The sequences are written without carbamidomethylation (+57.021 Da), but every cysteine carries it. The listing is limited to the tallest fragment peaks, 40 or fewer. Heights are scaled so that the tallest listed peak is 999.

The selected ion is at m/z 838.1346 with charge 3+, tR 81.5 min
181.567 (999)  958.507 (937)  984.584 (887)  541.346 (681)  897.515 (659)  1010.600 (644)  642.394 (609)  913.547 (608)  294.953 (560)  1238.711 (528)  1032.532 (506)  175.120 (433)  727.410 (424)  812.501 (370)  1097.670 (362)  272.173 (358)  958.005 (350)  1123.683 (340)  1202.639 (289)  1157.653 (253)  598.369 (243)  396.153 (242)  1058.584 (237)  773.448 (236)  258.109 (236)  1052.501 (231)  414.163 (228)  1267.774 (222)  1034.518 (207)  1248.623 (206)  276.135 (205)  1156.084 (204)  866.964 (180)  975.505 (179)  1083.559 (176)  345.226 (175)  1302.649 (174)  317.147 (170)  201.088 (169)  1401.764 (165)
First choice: AVSSMISAQVAAEGLIATK[Acetyl]TPK[Acetyl]VR (low, 40%)
Marked peaks: 175.120 y1, 258.109 int(AEG), 541.346 y4, 642.394 y5, 812.501 y6, 913.547 y7, 984.584 y8, 1097.670 y9, 1267.774 y11, 1302.649 b14

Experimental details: Organism(s): Saccharomyces cerevisiae. Bead-beating lysis, reduction/alkylation, LysC digestion (or Sulfo-NHS acetylation plus trypsin for Lys variants), C18 stage-tip desalting; C18 nanoLC 95-min gradient, Orbitrap Eclipse data-dependent HCD MS/MS. Conditions of this sample: material: cells; medium: medium lacking leucine and uracil. The protease used was trypsin. Acquisition details: instrument Orbitrap Eclipse, fragmentation HCD.